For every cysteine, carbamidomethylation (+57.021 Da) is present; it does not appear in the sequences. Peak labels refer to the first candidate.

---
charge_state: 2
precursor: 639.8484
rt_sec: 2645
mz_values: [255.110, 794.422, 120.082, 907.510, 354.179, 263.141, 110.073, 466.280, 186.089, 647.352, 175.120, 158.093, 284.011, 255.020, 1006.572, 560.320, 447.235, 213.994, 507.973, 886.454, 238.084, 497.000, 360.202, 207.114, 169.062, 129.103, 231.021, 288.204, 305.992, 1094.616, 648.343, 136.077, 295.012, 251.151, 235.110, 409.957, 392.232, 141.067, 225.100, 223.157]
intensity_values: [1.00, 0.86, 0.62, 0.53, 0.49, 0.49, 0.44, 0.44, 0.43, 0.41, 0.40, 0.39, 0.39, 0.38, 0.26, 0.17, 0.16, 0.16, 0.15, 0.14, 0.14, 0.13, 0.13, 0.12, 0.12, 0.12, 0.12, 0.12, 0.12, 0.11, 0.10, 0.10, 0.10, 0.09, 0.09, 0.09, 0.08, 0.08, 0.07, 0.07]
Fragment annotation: 175.120 is y1+ +R, 360.202 is y3+ +QG, 447.235 is y4+ +S, 560.320 is y5+ +L, 647.352 is y6+ +S, 794.422 is y7+ +F, 907.510 is y8+ +I, 1006.572 is y9+ +V, 186.089 is b2+ +NA, 169.062 is b2-NH3+, 255.110 is b3-H2O+, 354.179 is b4-H2O+, 158.093 is a2+, 207.114 is internal FS-CO, 235.110 is internal FS, 120.082 is imm. F
Best candidate: NASVIFSLSQGR
Confidence in the match: confident, 99%
Calculated monoisotopic mass: 1277.6728 Da
Error: +7.4 ppm
Matched intensity: 60%
Observed mass: 1277.682 Da

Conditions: The sample was prepared from Homo sapiens. The data were collected using HCD fragmentation.